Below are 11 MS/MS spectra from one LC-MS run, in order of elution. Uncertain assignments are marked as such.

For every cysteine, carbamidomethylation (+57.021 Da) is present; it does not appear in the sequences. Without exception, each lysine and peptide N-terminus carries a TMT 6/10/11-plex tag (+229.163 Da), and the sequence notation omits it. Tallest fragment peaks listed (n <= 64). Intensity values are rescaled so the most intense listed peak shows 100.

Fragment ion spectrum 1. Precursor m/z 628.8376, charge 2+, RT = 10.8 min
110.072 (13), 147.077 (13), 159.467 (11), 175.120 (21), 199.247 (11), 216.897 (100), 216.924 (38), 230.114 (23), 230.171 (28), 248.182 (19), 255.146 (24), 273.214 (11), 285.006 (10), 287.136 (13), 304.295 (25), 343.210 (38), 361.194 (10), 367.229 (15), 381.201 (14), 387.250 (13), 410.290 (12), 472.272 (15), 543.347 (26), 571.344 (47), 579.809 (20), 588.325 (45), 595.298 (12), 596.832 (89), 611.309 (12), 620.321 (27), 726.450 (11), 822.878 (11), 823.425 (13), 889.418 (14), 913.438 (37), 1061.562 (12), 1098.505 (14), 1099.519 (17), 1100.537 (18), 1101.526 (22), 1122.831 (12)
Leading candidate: no peptide assigned

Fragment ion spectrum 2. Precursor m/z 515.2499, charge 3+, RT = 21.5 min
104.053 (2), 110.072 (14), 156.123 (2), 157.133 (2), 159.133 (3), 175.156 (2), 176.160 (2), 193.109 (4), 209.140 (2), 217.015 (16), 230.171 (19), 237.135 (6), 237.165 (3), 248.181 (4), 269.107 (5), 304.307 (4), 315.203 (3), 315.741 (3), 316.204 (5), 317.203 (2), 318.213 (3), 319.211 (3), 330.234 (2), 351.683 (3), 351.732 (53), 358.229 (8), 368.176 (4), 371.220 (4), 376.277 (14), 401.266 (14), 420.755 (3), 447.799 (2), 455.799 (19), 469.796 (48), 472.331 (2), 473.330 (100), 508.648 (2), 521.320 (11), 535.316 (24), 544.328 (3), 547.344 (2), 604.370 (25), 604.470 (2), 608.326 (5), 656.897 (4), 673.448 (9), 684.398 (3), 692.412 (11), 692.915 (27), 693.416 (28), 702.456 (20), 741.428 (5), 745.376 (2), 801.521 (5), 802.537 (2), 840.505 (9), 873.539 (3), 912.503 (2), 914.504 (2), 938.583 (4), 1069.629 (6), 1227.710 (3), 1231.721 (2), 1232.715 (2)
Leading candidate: no reliable match
Some peaks fit a peptide that may have been co-isolated: KDVHMPK/3 at m/z 514.65, with y(1)+ 376.277, y(2)+ 473.330, y(3)+ 604.370, b(2)+ 702.456, y(4)+ 741.428, b(3)+ 801.521, b(4)+ 938.583, b(5)+ 1069.629

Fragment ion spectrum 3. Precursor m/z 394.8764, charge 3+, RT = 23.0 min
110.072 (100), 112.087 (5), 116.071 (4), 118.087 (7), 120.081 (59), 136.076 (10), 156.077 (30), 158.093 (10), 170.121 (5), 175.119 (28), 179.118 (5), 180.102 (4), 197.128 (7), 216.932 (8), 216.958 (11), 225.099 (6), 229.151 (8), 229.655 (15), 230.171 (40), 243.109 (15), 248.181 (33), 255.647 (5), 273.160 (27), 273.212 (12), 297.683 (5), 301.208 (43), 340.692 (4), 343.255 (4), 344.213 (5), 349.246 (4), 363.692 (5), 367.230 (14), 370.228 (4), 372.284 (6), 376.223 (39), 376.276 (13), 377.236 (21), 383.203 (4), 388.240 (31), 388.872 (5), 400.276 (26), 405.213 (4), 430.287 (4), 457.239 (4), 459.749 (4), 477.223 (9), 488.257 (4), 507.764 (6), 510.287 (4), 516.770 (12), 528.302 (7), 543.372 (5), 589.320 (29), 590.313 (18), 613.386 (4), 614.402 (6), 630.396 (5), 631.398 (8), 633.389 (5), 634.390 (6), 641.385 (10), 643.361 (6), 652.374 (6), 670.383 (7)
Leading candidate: no confident match

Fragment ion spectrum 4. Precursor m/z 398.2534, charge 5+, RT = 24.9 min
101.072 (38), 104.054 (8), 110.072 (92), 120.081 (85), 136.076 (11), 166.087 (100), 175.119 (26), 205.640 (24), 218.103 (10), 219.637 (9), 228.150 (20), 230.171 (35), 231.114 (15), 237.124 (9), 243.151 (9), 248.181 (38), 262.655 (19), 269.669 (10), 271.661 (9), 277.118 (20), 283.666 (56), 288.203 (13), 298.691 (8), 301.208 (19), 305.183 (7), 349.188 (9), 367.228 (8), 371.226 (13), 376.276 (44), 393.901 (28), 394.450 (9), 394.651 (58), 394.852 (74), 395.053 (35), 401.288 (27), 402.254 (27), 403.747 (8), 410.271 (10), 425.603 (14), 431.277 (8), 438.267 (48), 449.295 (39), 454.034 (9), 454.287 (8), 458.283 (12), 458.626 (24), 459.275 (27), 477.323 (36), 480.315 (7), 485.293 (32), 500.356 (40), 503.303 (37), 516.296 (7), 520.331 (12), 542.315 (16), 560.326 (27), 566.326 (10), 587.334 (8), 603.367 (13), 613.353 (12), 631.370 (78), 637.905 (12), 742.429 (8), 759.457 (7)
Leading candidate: ATGGPAVFQKPVK
Confidence: 0.50
Also possible: something else, probability 0.50
Fragment annotation:
- y(1)+, 376.276
- b(1)+, 301.208
- b(2)+, 402.254
- b(3)+, 459.275
- b(4)+, 516.296
- b(5)+, 613.353
- a(3)+, 431.277
- precursor-H2O^5, 394.651
- imm. Q, 101.072
- imm. F, 120.081
- cleaved tag, 230.171
- precursor-H2O^5 isotope, 394.852
- precursor-H2O^5 2nd isotope, 395.053

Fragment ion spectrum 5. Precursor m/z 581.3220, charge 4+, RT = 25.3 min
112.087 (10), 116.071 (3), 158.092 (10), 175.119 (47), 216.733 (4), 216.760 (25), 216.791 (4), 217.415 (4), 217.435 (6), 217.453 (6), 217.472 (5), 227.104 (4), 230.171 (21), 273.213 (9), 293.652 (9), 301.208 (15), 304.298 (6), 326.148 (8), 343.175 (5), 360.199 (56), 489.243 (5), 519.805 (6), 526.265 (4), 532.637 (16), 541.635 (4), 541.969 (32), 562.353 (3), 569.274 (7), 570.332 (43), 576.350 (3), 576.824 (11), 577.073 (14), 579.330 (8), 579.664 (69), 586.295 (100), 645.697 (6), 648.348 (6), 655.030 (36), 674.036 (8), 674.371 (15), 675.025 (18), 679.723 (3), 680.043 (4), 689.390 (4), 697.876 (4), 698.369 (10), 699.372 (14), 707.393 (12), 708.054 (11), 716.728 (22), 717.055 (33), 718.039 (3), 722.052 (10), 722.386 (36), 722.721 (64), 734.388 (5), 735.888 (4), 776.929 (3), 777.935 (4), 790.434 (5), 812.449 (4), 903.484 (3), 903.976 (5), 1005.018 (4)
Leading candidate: unassigned

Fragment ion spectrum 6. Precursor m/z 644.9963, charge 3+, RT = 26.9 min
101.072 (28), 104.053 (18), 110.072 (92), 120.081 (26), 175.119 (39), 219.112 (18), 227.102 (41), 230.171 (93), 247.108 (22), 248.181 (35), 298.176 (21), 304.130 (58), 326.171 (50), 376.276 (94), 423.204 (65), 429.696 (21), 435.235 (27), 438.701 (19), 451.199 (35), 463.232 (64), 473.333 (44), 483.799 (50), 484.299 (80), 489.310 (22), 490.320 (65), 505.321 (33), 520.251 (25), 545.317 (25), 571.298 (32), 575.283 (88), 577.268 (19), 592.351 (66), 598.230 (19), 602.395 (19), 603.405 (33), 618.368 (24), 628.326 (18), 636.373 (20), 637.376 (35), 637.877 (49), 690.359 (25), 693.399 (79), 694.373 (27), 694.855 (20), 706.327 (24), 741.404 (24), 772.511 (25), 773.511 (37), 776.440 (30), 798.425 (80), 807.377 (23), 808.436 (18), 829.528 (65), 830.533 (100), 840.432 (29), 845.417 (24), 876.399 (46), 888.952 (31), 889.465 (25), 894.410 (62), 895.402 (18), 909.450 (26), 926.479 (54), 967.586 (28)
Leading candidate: ETDMTSIQGGLGTHTR
Confidence: 0.98
Elemental formula: C76[13C]4H134N23[15N]O29S; Backbone bonds with an ion: 9 of 15; Protein match: Crystallin beta-gamma domain containing 3 (Crybg3, M0RDY6); Taxon: Rattus norvegicus
Fragment annotation:
- y(1)+, 175.119
- y(5)+, 571.298
- y(7)+, 741.404
- y(8)+, 798.425
- y(9)+, 926.479
- b(3)+, 575.283
- b(4)+, 706.327
- b(5)+, 807.377
- b(6)+, 894.410
- y(9)-NH3+, 909.450
- b(6)-H2O+, 876.399
- imm. Q, 101.072
- imm. M, 104.053
- imm. H, 110.072
- cleaved tag, 230.171

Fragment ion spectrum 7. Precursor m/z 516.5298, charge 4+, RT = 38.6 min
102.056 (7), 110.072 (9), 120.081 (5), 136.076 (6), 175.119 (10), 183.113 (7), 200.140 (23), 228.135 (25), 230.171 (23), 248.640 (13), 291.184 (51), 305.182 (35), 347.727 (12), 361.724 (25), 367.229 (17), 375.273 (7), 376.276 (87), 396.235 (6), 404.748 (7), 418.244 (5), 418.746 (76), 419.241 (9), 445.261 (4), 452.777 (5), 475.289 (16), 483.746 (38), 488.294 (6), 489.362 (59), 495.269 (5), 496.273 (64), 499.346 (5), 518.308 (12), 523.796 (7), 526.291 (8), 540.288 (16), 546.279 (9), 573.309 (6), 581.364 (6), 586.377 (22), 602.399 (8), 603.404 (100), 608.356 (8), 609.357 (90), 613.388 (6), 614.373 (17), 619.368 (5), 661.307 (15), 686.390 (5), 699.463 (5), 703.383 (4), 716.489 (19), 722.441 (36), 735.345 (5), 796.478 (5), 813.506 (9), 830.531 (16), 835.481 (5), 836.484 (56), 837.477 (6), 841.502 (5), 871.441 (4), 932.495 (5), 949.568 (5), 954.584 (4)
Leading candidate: no confident match

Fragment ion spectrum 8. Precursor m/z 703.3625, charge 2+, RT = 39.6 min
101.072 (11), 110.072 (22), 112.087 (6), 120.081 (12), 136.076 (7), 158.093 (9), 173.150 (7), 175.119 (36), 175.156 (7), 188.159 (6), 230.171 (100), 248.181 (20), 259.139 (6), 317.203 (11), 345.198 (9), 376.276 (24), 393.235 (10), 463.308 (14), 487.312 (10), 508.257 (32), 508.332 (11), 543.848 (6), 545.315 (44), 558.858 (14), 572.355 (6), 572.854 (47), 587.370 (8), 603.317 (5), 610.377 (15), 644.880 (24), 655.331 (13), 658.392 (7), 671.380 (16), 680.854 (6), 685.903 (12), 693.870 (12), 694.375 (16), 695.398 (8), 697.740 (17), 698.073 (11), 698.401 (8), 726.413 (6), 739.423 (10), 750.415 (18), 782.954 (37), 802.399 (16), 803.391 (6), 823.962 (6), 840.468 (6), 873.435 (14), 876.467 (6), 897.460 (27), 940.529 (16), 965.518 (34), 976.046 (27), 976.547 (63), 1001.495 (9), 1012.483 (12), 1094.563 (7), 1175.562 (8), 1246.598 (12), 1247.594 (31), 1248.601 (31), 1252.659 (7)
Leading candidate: not identified
Some peaks fit a peptide that may have been co-isolated: SLDIKEPEEFSK/3 at m/z 703.74, with y(1)+ 376.276, y(2)+ 463.308, b(3)+ 545.315, y(3)+ 610.377, y(4)+ 739.423, y(6)+ 965.518, y(7)+ 1094.563

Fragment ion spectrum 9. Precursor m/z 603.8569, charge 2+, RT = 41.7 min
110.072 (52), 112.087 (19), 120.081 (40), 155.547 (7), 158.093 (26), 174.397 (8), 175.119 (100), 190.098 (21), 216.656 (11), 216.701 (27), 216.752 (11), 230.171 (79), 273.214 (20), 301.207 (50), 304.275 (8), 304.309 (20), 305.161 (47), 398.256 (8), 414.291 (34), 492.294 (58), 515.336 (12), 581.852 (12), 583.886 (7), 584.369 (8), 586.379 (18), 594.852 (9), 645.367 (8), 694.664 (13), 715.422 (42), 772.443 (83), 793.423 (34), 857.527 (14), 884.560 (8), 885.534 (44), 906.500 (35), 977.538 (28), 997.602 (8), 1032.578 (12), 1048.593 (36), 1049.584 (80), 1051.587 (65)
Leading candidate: AITIFQER
Confidence: 0.45
Also possible: something else, probability 0.55
Fragment annotation:
- y(1)+, 175.119
- y(6)+, 793.423
- y(7)+, 906.500
- b(1)+, 301.207
- b(2)+, 414.291
- b(3)+, 515.336
- b(7)+, 1032.578
- y(1)-NH3+, 158.093
- b(6)-H2O+, 885.534
- a(1)+, 273.214
- precursor-H2O++, 594.852
- imm. R-NH3, 112.087
- imm. F, 120.081
- cleaved tag, 230.171

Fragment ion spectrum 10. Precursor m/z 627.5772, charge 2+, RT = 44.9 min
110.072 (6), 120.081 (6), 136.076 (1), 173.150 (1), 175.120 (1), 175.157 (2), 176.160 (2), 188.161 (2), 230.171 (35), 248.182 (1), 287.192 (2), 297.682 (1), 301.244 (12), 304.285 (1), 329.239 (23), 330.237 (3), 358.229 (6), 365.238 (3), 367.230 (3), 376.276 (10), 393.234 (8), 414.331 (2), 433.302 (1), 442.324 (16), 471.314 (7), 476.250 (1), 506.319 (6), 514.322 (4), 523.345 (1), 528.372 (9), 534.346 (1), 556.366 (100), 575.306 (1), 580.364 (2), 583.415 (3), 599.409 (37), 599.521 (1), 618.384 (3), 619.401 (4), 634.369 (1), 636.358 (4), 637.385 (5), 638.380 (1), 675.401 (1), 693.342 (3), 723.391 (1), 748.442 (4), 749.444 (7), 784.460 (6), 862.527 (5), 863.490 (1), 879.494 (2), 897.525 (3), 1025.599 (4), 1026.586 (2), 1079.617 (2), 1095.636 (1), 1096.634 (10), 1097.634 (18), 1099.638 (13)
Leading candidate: not identified
Some peaks fit a peptide that may have been co-isolated: GAIFGGFK/2 at m/z 627.89, with b(2)+ 358.229, y(1)+ 376.276, b(3)+ 471.314, y(2)+ 523.345, y(3)+ 580.364, b(4)+ 618.384, y(4)+ 637.385, b(5)+ 675.401, y(5)+ 784.460, b(7)+ 879.494

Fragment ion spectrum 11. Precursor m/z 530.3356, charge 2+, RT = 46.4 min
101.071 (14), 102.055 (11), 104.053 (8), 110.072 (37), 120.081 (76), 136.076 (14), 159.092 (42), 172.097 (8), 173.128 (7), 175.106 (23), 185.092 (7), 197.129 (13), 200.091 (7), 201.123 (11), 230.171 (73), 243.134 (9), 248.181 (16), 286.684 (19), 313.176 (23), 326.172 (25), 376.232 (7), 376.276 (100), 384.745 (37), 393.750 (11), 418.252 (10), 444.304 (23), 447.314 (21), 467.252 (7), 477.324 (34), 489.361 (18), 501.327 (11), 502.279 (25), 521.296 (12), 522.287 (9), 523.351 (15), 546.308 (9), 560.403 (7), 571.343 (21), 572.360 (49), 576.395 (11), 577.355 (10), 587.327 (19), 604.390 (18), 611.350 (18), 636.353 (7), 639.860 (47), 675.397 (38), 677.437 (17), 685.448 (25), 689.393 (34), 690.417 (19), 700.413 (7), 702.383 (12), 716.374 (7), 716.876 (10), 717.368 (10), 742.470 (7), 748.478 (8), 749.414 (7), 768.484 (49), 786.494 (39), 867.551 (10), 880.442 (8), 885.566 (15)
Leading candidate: TIQLTVVG
Confidence: 0.65
Also possible: something else, probability 0.35
Fragment annotation:
- y(2)+, 175.106
- b(2)+, 444.304
- b(3)+, 572.360
- b(4)+, 685.448
- b(5)+, 786.494
- b(6)+, 885.566
- b(5)-H2O+, 768.484
- b(6)-H2O+, 867.551
- imm. Q, 101.071
- cleaved tag, 230.171

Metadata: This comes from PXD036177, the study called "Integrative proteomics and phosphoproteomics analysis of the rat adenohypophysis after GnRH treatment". This one is from Rattus norvegicus. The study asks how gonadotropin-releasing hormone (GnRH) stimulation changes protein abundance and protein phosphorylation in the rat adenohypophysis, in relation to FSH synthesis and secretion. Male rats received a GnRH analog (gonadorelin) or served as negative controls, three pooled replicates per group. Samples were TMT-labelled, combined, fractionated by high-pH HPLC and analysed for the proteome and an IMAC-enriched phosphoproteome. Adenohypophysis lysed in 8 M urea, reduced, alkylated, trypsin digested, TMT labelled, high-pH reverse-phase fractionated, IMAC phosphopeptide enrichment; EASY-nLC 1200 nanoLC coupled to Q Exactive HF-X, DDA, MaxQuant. Experimental condition: material: adenohypophysis; multiplexed conditions: negative control and GnRH (gonadorelin) treated. Digestion protease: trypsin. Fragmented by HCD.